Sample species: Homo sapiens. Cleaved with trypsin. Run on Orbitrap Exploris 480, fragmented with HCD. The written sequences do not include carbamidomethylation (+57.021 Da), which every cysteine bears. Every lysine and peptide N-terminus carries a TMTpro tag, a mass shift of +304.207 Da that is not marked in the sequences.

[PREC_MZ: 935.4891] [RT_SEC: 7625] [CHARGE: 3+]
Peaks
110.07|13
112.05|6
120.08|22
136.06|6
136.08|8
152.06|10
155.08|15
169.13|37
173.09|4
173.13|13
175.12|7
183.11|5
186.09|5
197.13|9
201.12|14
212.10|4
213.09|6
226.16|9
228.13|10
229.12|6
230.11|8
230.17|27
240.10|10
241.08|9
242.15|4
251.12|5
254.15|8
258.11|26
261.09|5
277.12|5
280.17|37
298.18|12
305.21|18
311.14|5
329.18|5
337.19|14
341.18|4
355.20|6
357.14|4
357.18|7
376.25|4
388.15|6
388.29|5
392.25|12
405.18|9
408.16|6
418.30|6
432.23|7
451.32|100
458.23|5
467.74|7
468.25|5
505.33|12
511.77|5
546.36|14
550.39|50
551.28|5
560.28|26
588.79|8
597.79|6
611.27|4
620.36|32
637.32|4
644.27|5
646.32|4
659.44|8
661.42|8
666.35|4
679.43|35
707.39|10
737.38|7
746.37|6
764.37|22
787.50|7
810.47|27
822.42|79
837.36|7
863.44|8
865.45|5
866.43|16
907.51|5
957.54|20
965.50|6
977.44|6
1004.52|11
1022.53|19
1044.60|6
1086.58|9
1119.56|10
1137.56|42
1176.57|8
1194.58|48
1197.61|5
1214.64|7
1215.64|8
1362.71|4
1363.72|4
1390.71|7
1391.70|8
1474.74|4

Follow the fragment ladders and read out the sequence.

A precursor at m/z 935.4891 with charge 3+ means a neutral mass of 2803.445 Da.

y fragments, read from the C-terminus, starting with one water and one proton (19.018):
y1 451.32: +432.30 = K(+304.21)
y2 550.39: +99.07 = V
y3 679.43: +129.04 = E
y4 810.47: +131.04 = M
y5 957.54: +147.07 = F
y6 1086.58: +129.04 = E
y7 1214.64: +128.06 = Q
Gap from the last y ion to MH+: 1589.81 = an open gap

b-ion ladder, read starting at the N-terminus, from a single proton (1.007):
b1 392.25: +391.24 = S with the terminal +304.21
b2 505.33: +113.08 = L/I
b3 620.36: +115.03 = D
b4 707.39: +87.03 = S
b5 822.42: +115.03 = D
b7 1022.53: +200.11 = perhaps L/I + S, or T + V (order unknown)
b8 1137.56: +115.03 = D
b9 1194.58: +57.02 = G
b11 1390.71: +196.13 = perhaps P + V (order unknown)

Joining the ladders at b 1390.71 and y 1214.64: 200.11 = perhaps L/I + S, or T + V (order unknown)

From these steps alone: SLDSD<200.11>DG<196.13><200.11>QEFMEVK. L = Leu or Ile.

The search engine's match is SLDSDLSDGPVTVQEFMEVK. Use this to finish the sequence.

200.11: LS, 200.116 by calculation
196.13: PV, 196.121 by calculation
200.11: TV, 200.116 by calculation
Total: 2803.445 Da calculated, 2803.445 Da from the precursor.

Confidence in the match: 0.99
Interpreted peaks:
imm F	120.08
GP internal	155.08
PV-28 internal	169.13
LS-28 internal	173.13
LS-18 internal	183.11
PV internal	197.13
LS internal	201.12
VQ internal	228.13
LD internal	229.12
QE-28 internal	230.11
QE-18 internal	240.10
GPV internal	254.15
QE internal	258.11
ME internal	261.09
EF internal	277.12
PVT-18 internal	280.17
PVT internal	298.18
intact tag	305.21
TVQ internal	329.18
GPVT internal	355.20
SDGP internal	357.14
VQE internal	357.18
b1	392.25
QEF internal	405.18
EFM internal	408.16
y1	451.32
TVQE internal	458.23
b2	505.33
y2	550.39
b3	620.36
y3-18	661.42
y3	679.43
b4	707.39
y4	810.47
b5	822.42
y5	957.54
b7-18	1004.52
b7	1022.53
y6	1086.58
b8-18	1119.56
b8	1137.56
b9-18	1176.57
b9	1194.58
y7-17	1197.61
y7	1214.64
y7 13C	1215.64
a11	1362.71
a11 13C	1363.72
b11	1390.71
b11 13C	1391.70